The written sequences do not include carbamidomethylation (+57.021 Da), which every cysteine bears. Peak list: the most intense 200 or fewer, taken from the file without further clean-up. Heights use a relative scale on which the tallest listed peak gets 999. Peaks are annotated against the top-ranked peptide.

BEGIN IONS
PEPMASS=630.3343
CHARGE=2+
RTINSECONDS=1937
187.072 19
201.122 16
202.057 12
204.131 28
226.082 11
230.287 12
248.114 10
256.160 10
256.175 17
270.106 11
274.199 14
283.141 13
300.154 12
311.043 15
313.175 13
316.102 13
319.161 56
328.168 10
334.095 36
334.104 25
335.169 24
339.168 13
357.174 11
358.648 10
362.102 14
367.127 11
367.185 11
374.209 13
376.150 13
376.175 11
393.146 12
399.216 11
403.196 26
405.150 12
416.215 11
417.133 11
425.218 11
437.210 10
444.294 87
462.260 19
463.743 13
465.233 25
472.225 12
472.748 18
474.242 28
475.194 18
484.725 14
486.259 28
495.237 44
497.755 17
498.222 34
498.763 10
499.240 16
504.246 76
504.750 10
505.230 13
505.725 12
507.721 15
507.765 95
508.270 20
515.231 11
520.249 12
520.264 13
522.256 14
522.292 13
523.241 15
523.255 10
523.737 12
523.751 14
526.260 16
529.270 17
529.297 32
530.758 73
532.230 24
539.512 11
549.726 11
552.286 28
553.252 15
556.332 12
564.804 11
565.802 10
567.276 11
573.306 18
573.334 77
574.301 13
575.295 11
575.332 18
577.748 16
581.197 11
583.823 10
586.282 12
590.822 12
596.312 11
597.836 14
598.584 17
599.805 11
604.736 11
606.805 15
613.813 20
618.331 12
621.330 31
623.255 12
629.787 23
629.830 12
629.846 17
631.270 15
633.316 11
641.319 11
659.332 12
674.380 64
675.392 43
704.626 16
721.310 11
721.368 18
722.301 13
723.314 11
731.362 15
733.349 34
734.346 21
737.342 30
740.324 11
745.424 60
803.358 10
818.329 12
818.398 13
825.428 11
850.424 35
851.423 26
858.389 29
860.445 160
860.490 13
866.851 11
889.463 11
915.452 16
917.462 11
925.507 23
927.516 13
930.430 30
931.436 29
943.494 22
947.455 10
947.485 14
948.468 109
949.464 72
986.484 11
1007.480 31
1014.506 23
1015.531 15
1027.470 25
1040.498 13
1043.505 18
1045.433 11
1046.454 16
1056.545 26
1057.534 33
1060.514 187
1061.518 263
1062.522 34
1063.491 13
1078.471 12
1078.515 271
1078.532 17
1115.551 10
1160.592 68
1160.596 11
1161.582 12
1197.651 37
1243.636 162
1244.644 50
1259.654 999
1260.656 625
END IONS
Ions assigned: y2 +GK = 204.131, y3 +D = 319.161, y5 +PI = 529.297, y7 +GE[Cation:Na] = 737.342, y8 +L = 850.424, y9 +P = 947.485, y9++ = 474.242, y10 +N = 1061.518, y11 +V = 1160.592, b7 = 731.362, b10 +PID = 1056.545, y9-H2O++ = 465.233, y10-H2O = 1043.505, y10-H2O++ = 522.256, precursor-H2O++ = 621.330, precursor = 1259.654, y8 iso1 = 851.423, y10 iso1 = 1062.522, precursor iso1 = 1260.656
Assignment: VVNPLGEPIDGK and a sodium ion in place of a proton (+21.982 Da), position not fixed by the fragments
Reliability: 0.90
Protein match: ATP synthase subunit alpha (atpA, B8H5I2); Protein's organism: Caulobacter vibrioides; Observed mass: 1258.654 Da

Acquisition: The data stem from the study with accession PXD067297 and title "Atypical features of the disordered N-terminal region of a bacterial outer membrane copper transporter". The biological material was derived from Caulobacter vibrioides NA1000. Experimental condition: strain: NA1000; medium: PYE. Protease: trypsin. Recorded on timsTOF Pro.